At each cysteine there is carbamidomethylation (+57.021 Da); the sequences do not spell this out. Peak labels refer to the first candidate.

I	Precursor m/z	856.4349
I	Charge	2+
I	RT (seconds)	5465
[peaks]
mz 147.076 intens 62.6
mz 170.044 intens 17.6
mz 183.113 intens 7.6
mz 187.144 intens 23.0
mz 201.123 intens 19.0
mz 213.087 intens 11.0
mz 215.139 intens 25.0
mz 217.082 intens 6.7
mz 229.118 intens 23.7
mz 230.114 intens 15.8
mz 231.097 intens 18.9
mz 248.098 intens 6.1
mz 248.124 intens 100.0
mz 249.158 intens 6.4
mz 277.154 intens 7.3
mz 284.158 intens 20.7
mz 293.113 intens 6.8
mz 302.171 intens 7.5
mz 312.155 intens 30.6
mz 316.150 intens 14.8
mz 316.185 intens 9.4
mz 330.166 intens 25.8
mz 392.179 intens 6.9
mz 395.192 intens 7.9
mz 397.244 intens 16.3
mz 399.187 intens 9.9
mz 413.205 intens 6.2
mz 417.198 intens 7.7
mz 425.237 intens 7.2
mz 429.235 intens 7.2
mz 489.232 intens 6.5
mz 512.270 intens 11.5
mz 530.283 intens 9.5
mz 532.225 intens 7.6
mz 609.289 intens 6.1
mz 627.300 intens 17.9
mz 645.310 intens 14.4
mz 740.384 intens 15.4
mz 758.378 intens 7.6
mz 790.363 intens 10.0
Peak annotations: y1 +Q at 147.08 | y2 +T at 248.12 | b2 +LD at 229.12 | b3 +T at 330.17 | b5 +LS at 530.28 | b6 +D at 645.31 | y2-H2O at 230.11 | y2-NH3 at 231.10 | b3-H2O at 312.16 | b4-H2O at 425.24 | b5-H2O at 512.27 | b6-H2O at 627.30 | b7-H2O at 740.38 | a2 at 201.12 | a3 at 302.17 | int TL-CO at 187.14 | int TL at 215.14 | int DT at 217.08 | int LY-CO at 249.16 | int LY at 277.15 | int YE at 293.11 | int LSD at 316.15 | int TIT at 316.19 | int DLY at 392.18 | int DTLS at 417.20 | int LSDL at 429.24
Suggested sequence: LDTLSDLYETVTITQ (prob. 90%)
Modified residues: none | Molecular formula: C75H122N16O29 | Backbone bonds with an ion: 6 of 14 | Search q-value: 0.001 | Source protein: ATP-dependent RNA helicase eIF4A (MMYC01_208751, A0A175VR56) | Location: 251-265 | Organism: Madurella mycetomatis | Observed mass: 1710.855 Da | Termini: one end was not made by the enzyme | Order not fixed by the main ion series: L1-D2, L4-S5, L7-I13

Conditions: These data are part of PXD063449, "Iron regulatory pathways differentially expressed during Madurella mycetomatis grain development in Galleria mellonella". Biological source: Madurella mycetomatis. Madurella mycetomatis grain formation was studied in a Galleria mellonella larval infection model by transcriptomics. Sample conditions: strain: MM55; material: mycelia; treatment: iron limitation; time: 7 days; medium: iron-deplete yeast nitrogen base with glucose and glutamine, pH 6.5; extract: SDS lysate, FASP tryptic digest. Peptides were generated by digestion with trypsin. Instrument: Q Exactive, HCD.